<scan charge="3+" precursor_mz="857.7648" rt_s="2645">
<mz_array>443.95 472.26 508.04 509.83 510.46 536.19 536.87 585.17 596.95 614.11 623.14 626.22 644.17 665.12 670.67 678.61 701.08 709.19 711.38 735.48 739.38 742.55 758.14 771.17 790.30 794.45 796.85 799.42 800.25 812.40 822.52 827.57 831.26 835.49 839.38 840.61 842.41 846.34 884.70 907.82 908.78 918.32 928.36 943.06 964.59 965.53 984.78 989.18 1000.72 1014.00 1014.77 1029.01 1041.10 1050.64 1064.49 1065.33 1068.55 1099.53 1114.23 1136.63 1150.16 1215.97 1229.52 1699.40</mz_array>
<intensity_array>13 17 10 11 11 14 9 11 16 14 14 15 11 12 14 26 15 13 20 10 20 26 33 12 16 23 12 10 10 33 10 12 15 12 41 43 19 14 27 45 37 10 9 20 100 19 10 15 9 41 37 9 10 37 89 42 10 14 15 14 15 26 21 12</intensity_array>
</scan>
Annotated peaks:
472.26,y4+
799.42,y7+
596.95,y12++
678.61,y13++
907.82,y17++
964.59,y18++
1014.00,y19++
1064.49,y20++
1114.23,y21++
644.17,b7+
1050.64,b21++
626.22,b7-H2O+
739.38,b8-H2O+
Proposed peptide: TGADVTVLDNMVYGHAGALVDPEVK (0.99)
Modifications: none
Elemental formula: C112H179N29O38S
Calculated mass: 2570.2687 Da
Precursor mass error: +1.5 ppm
Matched intensity: 33%
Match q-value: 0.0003
Protein's organism: Akkermansia muciniphila
Observed mass: 2570.273 Da
Residues whose order the peaks leave open: T1-D4, D9-V12, G14-A18, L19-D21, P22-K25

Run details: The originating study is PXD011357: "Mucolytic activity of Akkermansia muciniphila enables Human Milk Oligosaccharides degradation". Taxonomy: Akkermansia muciniphila ATCC BAA-835. Conditions of this sample: strain: Muc T (ATCC BAA-835); material: cells; genotype: wild type; medium: basal medium with 0.5% purified mucin; time: 15 h. Protein cleavage by trypsin. Mass spectrometer LTQ Orbitrap, fragmentation CID. The fragment scans are low resolution (about ±0.5 m/z).